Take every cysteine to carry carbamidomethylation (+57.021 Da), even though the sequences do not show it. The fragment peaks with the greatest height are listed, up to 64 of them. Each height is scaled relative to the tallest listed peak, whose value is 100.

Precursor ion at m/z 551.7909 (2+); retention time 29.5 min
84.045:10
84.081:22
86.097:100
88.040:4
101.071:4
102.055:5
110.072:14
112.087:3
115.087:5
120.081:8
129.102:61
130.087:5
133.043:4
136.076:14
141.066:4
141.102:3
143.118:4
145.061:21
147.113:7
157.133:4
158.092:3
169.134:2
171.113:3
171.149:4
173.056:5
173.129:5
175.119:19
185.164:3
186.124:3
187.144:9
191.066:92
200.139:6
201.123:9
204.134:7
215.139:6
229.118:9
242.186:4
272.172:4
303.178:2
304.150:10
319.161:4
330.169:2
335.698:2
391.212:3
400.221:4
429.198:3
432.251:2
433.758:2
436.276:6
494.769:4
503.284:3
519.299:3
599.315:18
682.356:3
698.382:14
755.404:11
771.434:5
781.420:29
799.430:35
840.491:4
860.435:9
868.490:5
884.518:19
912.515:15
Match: VVREDVTIDG (90%)
Modifications: none
Mass error: +0.6 ppm
Explained intensity: 58%
Bond coverage: 4 of 9
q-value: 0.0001
Measured neutral mass: 1101.567 Da
Labelled peaks: immonium E-H2O 84.045 | immonium L/I 86.097 | immonium D 88.040 | immonium E 102.055 | immonium R-NH3 112.087 | a2 171.149 | y2-H2O 173.056 | int(VT-CO) 173.129 | int(TI-CO) 187.144 | y2 191.066 | int(VT) 201.123 | int(TI) 215.139 | int(ID) 229.118 | y3 304.150 | b7-H2O 2+ 391.212 | b7 2+ 400.221 | b5 599.315 | b6 698.382 | a7 771.434 | b7-H2O 781.420 | b7 799.430 | a8 884.518 | b8 912.515

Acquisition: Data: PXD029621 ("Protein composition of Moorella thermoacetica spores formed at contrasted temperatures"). This one is from Moorella thermoacetica ATCC 39073. Sample details: strain: ATCC 39073; material: spores; treatment: sporulation at 55 °C; medium: meat liver agar; extract: total spore protein extract. Proteins were proteolysed with trypsin. The mass spectrometer used was Exactive Plus, with HCD as the fragmentation method.